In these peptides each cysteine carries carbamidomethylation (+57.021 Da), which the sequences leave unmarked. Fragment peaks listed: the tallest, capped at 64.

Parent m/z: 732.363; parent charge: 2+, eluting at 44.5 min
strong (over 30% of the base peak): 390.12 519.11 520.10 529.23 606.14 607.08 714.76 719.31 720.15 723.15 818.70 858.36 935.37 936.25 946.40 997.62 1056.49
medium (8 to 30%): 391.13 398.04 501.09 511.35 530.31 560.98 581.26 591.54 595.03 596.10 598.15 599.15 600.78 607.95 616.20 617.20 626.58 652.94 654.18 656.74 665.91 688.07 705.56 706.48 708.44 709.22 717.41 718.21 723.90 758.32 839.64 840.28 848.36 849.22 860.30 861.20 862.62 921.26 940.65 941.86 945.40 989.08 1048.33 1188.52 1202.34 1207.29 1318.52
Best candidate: SAVSALSEISENEK (0.99)
Mods: none
Chemical formula: C60H102N16O26
Calculated monoisotopic mass: 1462.7151 Da
Matched intensity: 35%
Bonds covered: 8 of 13
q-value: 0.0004
Order taken from the database: S1-A5, E13-K14
Interpreted peaks: 390.12 = y_3, 398.04 = b_5-H2O, 519.11 = y_4, 529.23 = b_6, 530.31 = b_6 iso1, 598.15 = b_7-H2O, 606.14 = y_5, 616.20 = b_7, 719.31 = y_6, 723.15 = prec-H2O++, 840.28 = b_9-H2O, 848.36 = y_7, 858.36 = b_9, 935.37 = y_8, 945.40 = b_10, 1048.33 = y_9, 1056.49 = b_11-H2O, 1188.52 = b_12

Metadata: The proteins had been digested by trypsin. Fragmentation mode: CID. Low-resolution MS/MS; allow 0.5 m/z on fragment masses.